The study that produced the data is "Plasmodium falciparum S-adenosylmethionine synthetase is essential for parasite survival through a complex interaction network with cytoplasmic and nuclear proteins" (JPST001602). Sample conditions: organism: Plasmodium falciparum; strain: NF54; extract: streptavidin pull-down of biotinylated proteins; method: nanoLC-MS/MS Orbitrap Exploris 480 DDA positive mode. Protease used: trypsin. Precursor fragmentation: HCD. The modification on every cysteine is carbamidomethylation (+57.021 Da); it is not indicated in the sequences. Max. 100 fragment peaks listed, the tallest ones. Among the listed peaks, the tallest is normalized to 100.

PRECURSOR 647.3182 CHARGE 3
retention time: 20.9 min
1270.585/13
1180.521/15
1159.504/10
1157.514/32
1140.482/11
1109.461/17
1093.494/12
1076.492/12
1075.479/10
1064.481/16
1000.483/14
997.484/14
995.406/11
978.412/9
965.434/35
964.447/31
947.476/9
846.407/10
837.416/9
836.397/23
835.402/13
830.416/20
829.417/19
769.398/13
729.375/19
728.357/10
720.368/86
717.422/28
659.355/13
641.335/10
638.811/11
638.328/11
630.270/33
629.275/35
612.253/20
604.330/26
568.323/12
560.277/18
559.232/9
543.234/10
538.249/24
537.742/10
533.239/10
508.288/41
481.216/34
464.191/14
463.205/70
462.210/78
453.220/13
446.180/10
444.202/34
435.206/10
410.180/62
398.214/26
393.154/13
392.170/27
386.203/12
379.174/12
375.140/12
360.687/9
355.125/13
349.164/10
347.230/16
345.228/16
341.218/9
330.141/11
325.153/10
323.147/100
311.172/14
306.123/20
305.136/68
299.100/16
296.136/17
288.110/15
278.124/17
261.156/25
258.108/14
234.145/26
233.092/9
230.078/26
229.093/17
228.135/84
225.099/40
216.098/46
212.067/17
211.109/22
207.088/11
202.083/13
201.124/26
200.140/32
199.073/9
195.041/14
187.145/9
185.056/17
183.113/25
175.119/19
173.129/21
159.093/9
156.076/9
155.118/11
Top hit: INITNNICNNNSGIHNK, probability 0.90
PTMs: only the fixed ones | Calculated mass: 1938.9330 Da | Precursor mass error: -0.1 ppm | Intensity explained: 14% | Backbone bonds with an ion: 8 of 16 | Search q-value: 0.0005 | Observed mass: 1938.933 Da | Residues whose order the peaks leave open: I1-N2, T4-I7, N11-S12, G13-I14, N16-K17
Fragment annotation: 200.140 = a2, 211.109 = b2-NH3, 228.135 = b2, 261.156 = y2, 341.218 = b3, 398.214 = y3, 568.323 = y5, 638.328 = y6-NH3, 769.398 = y7, 997.484 = y9, 1140.482 = y10-NH3, 1157.514 = y10